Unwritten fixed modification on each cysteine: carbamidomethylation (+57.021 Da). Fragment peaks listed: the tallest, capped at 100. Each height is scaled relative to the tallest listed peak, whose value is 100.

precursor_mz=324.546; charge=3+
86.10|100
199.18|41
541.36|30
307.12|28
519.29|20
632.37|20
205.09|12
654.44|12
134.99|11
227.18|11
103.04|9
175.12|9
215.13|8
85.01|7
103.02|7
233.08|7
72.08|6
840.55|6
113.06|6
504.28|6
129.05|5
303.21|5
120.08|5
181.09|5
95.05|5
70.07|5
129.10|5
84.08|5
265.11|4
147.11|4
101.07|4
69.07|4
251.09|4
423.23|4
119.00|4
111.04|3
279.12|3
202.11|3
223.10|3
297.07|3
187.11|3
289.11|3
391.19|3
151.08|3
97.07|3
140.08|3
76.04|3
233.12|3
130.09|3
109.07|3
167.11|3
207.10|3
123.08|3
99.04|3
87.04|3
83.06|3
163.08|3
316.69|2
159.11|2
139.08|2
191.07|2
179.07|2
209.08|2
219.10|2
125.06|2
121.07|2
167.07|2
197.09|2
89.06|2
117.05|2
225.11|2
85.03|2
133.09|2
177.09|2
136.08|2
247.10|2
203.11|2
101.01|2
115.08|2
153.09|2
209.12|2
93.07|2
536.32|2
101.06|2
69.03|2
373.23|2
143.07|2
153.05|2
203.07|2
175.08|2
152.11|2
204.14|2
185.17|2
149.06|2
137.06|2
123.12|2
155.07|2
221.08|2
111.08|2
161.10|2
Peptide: ILIITDRK (confidence 98%)
PTMs: none | Calculated monoisotopic mass: 970.6175 Da | Matched intensity: 39% | Bond coverage: 5 of 7 | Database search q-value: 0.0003 | Protein: Glutamate synthase [NADH] (GLT1, Q12680) | Position in protein: 672-679
Peak identities: {"imm(L/I)": 86.10, "a2": 199.18, "y4": 519.29, "y5": 632.37, "b2": 227.18, "y2": 303.21, "y1-H2O": 129.10, "imm(K-NH3)": 84.08, "y1": 147.11, "y1-NH3": 130.09, "y5++": 316.69, "y6++": 373.23, "y2++": 152.11}

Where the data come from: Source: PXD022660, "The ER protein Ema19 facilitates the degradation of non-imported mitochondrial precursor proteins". Organisms in this study: Chlamydomonas reinhardtii and Saccharomyces cerevisiae. Experimental condition: material: cell lysate; medium: full medium with 2% glucose; extract: GFP-Trap co-immunoprecipitation, on-bead tryptic digest. The peptides come from proteins digested with trypsin. Which instrument? Q Exactive HF. Processing: isotope clusters collapsed and converted to charge 1; other peaks left as measured.